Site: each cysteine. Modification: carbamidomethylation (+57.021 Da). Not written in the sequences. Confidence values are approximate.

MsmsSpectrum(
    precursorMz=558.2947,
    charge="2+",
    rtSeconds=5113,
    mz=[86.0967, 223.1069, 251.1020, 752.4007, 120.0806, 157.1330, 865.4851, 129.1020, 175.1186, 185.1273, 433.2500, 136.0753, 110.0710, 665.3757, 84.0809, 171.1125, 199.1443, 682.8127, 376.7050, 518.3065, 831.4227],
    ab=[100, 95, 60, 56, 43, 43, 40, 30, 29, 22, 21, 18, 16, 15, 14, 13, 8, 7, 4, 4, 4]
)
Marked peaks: 175.1186 = y_1, 518.3065 = y_4, 665.3757 = y_5, 752.4007 = y_6, 376.7050 = y_6²⁺, 865.4851 = y_7, 433.2500 = y_7²⁺, 251.1020 = b_2, 223.1069 = a_2, 84.0809 = K-NH3 immonium, 86.0967 = L/I immonium, 120.0806 = F immonium, 136.0753 = Y immonium
Possible identities:
  SYLSFTNKR | high
Theoretical neutral mass: 1114.5771 Da; Error: -2.0 ppm; Matched intensity: 78%; Backbone bonds with an ion: 5 of 8; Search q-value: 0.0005; Protein: Peptide synthetase (PP_5609, A0A140FWG1); Species: Pseudomonas putida

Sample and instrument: Organism: Pseudomonas putida KT2440. Cleavage enzyme: trypsin. Measurements were performed with LTQ Orbitrap XL as the instrument.